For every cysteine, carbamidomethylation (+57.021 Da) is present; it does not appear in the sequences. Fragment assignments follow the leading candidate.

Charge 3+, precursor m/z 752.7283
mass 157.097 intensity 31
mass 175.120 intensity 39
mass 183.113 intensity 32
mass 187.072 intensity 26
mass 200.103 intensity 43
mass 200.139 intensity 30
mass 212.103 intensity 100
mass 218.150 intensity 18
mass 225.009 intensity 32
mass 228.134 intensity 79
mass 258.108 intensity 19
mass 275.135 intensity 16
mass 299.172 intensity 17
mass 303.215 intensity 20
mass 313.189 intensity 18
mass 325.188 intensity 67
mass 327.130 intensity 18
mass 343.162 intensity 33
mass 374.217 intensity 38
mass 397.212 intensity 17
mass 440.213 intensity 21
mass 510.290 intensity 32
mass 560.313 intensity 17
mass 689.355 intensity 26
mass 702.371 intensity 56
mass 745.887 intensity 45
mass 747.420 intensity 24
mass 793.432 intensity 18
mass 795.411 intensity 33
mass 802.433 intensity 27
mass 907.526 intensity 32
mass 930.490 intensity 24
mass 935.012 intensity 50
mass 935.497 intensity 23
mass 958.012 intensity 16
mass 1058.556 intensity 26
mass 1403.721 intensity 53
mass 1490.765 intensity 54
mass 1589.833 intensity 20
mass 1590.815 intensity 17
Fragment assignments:
303.215  y2
560.313  y4
689.355  y5
802.433  y6
930.490  y7
1058.556  y8
1403.721  y11
702.371  y11^2
1490.765  y12
745.887  y12^2
1589.833  y13
795.411  y13^2
228.134  b2
343.162  b3
440.213  b4
200.139  a2
212.103  int. PN
258.108  int. EQ
325.188  int. PNI
327.130  int. NDP
Call: INDPNIVSPTFQQLEQERK
Reliability: 0.99
PTMs: none
Calculated monoisotopic mass: 2255.1546 Da
Share of listed intensity explained: 59%
Bonds covered: 12 of 18
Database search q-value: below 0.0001
Order not fixed by the main ion series: I1-N2, N5-I6, P9-F11, Q16-E17, R18-K19

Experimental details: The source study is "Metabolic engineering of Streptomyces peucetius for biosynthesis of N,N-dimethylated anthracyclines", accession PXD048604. Organism of origin: Streptomyces peucetius subsp. caesius. The digestion used trypsin. Precursors were fragmented using HCD; instrument: Q Exactive HF.